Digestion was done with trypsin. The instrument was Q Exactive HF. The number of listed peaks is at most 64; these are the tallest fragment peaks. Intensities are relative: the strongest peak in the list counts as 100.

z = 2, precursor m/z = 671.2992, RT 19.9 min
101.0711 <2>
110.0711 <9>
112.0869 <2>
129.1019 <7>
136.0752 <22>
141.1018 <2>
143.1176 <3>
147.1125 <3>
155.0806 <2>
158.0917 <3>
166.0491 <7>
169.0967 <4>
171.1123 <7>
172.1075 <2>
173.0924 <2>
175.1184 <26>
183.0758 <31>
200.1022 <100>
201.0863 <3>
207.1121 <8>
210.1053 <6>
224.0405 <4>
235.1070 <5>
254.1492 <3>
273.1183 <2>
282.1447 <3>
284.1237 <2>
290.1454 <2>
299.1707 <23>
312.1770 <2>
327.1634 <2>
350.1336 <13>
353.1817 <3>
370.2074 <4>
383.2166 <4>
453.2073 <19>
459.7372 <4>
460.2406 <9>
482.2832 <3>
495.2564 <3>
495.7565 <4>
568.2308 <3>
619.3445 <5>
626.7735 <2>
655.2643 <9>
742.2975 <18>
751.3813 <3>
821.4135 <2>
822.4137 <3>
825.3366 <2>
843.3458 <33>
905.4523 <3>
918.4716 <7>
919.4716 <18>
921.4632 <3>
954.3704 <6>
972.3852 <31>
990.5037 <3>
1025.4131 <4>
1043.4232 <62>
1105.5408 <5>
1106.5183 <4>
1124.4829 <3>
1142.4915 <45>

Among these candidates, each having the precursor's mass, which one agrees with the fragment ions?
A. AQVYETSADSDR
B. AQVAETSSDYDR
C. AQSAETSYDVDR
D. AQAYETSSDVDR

Answer: B, AQVAETSSDYDR.

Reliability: 99%
Peak annotations:
200.10	b2
1043.42	y9
1142.49	y10
843.35	y7
183.08	b2-NH3
972.39	y8
175.12	y1
299.17	b3
136.08	Imm-Y
453.21	y3
742.30	y6
655.26	y5
171.11	VA internal
954.37	y8-H2O
1025.41	y9-H2O
370.21	b4
143.12	VA-CO internal
201.09	AE internal
158.09	y1-NH3
568.23	y4
1124.48	y10-H2O
353.18	b4-NH3
282.14	b3-NH3
825.34	y7-H2O
172.11	a2
173.09	AE-CO internal
112.09	Imm-R-NH3
290.15	y2
626.77	y11-H2O²⁺
273.12	y2-NH3
101.07	Imm-Q
Likely interfering peptide: YADAPAMHVAHR, charge 2, m/z 669.82; its peaks: b2 235.11, y2 312.18, b3 350.13, y3 383.22, y4 482.28, y5 619.34, y7 821.41, y8 918.47